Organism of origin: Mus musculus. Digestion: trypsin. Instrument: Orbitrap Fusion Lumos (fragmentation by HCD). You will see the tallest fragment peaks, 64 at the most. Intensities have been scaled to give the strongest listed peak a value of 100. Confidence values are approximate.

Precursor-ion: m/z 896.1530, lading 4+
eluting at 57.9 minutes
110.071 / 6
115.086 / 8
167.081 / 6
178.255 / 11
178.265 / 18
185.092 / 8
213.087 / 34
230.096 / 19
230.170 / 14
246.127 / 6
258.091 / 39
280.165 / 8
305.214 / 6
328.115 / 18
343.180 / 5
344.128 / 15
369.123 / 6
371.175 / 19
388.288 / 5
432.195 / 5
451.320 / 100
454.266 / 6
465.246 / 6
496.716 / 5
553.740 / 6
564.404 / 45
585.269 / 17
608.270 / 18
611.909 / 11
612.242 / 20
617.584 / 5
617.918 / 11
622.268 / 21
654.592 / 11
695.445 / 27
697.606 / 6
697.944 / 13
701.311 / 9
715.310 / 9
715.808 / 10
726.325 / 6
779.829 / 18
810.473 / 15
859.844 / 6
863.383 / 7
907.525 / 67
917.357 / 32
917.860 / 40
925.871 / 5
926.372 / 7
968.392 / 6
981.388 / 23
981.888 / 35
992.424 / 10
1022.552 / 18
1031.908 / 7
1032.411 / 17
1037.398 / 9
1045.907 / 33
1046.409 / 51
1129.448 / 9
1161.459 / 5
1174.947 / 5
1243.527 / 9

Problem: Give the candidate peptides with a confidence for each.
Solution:
* (tmtpro)-C(cam)TC(cam)HEGGHWEC(cam)DQEPC(cam)LVDPDMIK(tmtpro) (confidence 99%)

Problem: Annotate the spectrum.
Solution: y1 +K(tmtpro) (451.32), y2 +I (564.40), y3 +M (695.45), y4 +D (810.47), y5 +P (907.53), y5++ (454.27), y6 +D (1022.55), b1 +(tmtpro)-C(cam) (465.25), b3 +TC(cam) (726.33), b4 +H (863.38), b4++ (432.20), b5 +E (992.42), b5++ (496.72), b7++ +GG (553.74), b8 +H (1243.53), b8++ (622.27), b9++ +W (715.31), b10++ +E (779.83), b11++ +C(cam) (859.84), b12++ +D (917.36), b12+++ (611.91), b13++ +Q (981.39), b13+++ (654.59), b14++ +E (1045.91), b14+++ (697.61), b14-NH3++ (1037.40), DP-CO internal (185.09), DP internal (213.09), PC(cam)-CO internal (230.10), PC(cam) internal (258.09), DPD internal (328.12), PDM internal (344.13), PC(cam)L internal (371.18), PC(cam)LVD internal (585.27), Imm-H (110.07), tag ion (305.21), b12+++ isotope (612.24), b14+++ isotope (697.94), b9++ isotope (715.81), b12++ isotope (917.86), b13++ isotope (981.89), b14++ isotope (1046.41)